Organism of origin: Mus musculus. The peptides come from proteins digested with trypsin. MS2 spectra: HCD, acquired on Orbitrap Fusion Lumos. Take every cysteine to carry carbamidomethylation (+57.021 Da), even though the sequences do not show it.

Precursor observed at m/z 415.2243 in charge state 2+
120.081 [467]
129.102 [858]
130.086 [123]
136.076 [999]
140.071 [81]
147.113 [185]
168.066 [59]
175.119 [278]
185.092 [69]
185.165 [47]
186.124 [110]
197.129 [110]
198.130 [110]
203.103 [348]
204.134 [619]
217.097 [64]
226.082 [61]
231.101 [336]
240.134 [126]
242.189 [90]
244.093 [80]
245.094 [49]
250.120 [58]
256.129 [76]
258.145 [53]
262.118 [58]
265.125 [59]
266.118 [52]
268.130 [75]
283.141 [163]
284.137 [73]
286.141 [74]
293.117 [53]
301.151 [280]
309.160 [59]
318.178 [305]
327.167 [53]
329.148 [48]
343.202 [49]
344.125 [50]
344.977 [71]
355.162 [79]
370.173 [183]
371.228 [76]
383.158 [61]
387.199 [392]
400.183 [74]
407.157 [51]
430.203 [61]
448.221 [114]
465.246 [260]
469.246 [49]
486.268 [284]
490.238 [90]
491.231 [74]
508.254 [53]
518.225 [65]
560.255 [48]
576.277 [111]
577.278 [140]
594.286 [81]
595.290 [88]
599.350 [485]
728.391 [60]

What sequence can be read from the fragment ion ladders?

The precursor ion (m/z 415.2243, charge 2+) has a neutral mass of 828.434 Da.

Start at 19.018 (water plus a proton) and follow the y series from the C-terminus:
y1 175.119: +156.101 = R
y3 387.199: +212.080 = a gap that may be D + P (this step gives no order)
y4 486.268: +99.069 = V
y5 599.350: +113.082 = L/I
y6 728.391: +129.041 = E
Between the last y ion and the whole peptide (MH+): 101.05 = T

Partial sequence: TELV(212.080 Da)R. Read L as L or I.

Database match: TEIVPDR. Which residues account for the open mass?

Gap 212.080 -> PD (212.080)
Whole peptide: calculated 828.434 Da, measured 828.434.

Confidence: almost certain
Identified fragments: 599.350 y5 | 387.199 y3 | 203.103 a2 | 231.101 b2 | 486.268 y4 | 175.119 y1 | 370.173 y3-NH3 | 728.391 y6 | 469.246 y4-NH3
Likely also present: IKENYEFNGK, 3+, precursor 414.54. Ions: 147.113 y1 | 204.134 y2 | 242.189 b2 | 318.178 y3 | 371.228 b3 | 465.246 y4 | 594.286 y5